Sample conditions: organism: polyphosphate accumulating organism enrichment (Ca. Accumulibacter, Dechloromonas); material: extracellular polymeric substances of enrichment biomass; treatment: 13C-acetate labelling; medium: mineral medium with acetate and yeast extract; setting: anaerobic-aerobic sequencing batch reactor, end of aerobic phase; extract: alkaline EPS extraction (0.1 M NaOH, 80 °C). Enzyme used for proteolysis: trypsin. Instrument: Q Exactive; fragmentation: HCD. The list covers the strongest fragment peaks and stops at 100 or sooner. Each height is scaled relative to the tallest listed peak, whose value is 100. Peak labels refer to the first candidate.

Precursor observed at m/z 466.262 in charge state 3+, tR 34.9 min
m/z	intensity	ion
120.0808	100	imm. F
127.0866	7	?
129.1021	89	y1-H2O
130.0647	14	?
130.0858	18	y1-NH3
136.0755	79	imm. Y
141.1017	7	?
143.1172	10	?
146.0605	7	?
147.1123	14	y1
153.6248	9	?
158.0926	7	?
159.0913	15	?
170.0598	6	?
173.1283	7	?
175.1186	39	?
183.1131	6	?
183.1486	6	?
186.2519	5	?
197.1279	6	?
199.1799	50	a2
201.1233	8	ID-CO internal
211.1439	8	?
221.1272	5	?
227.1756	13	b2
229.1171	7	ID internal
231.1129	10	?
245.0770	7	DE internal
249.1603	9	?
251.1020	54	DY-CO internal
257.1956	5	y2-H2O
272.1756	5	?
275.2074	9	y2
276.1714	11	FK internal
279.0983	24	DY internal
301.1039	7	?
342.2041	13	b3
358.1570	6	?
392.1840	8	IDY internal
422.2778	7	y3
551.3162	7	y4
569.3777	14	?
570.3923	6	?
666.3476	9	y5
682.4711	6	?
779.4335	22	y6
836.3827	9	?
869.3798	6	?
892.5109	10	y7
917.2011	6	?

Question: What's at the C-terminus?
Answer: That is lysine (K).

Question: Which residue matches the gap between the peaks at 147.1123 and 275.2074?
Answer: A difference of 128.0951 is observed; it matches lysine (K), residue mass 128.0950.

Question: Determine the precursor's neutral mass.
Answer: The value is 1395.764 Da, the product of (m/z − 1.00728) and 3.

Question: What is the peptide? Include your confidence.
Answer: LIDYIIDEFKK (prob. 99%)

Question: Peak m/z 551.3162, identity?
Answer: m/z 551.3162 represents y4, namely the last 4 residues (EFKK), charge 1+.

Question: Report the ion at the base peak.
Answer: The ion observed at m/z 120.0808 is imm. F. It represents the immonium ion of phenylalanine.

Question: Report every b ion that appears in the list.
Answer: b2 and b3.

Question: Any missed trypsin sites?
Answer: 1 missed, following K10.